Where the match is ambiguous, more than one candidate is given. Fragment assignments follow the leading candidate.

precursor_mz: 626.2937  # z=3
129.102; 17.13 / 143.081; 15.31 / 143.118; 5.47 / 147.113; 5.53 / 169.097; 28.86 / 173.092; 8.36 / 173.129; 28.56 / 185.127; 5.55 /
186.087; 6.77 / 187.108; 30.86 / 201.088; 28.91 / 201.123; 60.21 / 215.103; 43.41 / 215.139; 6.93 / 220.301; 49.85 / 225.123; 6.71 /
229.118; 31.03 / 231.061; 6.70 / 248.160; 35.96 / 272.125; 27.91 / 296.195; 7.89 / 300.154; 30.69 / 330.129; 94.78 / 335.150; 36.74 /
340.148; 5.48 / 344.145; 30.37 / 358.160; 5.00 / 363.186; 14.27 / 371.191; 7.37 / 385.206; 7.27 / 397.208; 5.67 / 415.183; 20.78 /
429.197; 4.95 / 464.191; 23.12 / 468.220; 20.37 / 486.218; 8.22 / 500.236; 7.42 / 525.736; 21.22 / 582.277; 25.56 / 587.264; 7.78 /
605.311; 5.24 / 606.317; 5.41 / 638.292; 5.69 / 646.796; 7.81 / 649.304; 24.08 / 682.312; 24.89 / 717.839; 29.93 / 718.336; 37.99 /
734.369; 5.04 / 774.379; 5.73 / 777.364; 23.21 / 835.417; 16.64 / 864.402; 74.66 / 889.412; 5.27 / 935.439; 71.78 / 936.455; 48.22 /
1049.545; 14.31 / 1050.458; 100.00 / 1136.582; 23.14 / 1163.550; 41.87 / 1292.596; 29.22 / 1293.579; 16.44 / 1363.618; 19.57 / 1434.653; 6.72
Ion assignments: 143.081 AA internal, 173.092 AE-CO internal, 185.127 LA internal, 187.108 a2, 201.088 AE internal, 201.123 DL-CO internal, 215.103 b2, 229.118 DL internal, 231.061 DD internal, 272.125 AAE internal, 300.154 DLA internal, 330.129 b3, 335.150 y2, 340.148 ELD-H2O internal, 344.145 DDL internal, 358.160 ELD internal, 371.191 DLAA internal, 385.206 LAAE internal, 415.183 DDLA internal, 429.197 AELD internal, 464.191 y3, 468.220 y7^2, 525.736 y8^2, 582.277 y9^2, 638.292 y10-NH3^2, 646.796 y10^2, 649.304 y4, 682.312 y11^2, 717.839 y12^2, 718.336 y12^2 iso1, 774.379 y13^2, 777.364 y5, 864.402 y6, 889.412 y15^2, 935.439 y7, 1050.458 y8, 1163.550 y9, 1292.596 y10, 1363.618 y11, 1434.653 y12
Top hit: VDDLAAELDASQK(cam)EC(cam)R
Certainty: 90%
Precursor mass error: -2.1 ppm | Bond coverage: 14 of 15

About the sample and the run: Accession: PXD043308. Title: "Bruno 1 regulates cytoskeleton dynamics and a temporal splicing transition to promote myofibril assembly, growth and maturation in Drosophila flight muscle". The material is from Drosophila melanogaster. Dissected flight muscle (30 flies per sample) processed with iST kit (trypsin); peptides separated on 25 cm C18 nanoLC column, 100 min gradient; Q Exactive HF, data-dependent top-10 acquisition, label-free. Experimental condition: material: flight muscle. Proteins were cut into peptides with trypsin. The instrument was Q Exactive HF, and the fragmentation method was HCD.